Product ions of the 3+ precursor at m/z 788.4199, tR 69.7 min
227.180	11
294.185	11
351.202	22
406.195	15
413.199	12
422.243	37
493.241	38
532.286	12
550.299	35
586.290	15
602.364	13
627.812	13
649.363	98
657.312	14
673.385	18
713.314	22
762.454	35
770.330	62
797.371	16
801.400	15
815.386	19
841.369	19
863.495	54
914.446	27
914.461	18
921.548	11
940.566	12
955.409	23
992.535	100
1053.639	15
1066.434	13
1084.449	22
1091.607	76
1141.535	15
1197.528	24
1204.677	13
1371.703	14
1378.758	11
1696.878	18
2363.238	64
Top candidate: QTDIQATGVASSLVETIVQAGFK
How sure: firm, 99%
Modifications: none | Formula: C103H171N27O36 | Precursor error: -0.1 ppm | Intensity explained: 63% | Cleavages seen: 15 of 22 | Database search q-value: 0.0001 | Observed mass: 2362.238 Da | Stretches of unproven order: Q1-Q5, T7-G8, F22-K23
Annotated peaks: 294.19 -> y2 | 351.20 -> y3 | 422.24 -> y4 | 550.30 -> y5 | 649.36 -> y6 | 762.45 -> y7 | 863.50 -> y8 | 992.54 -> y9 | 1091.61 -> y10 | 1204.68 -> y11 | 1378.76 -> y13 | 586.29 -> b5 | 657.31 -> b6 | 815.39 -> b8 | 914.46 -> b9 | 1371.70 -> b14 | 797.37 -> b8-H2O | 1141.54 -> b12-H2O | 1696.88 -> b17-H2O | 2363.24 -> precursor

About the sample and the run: Sample conditions: organism: Physcomitrella patens. Enzyme: trypsin. Source instrument: TripleTOF 5600.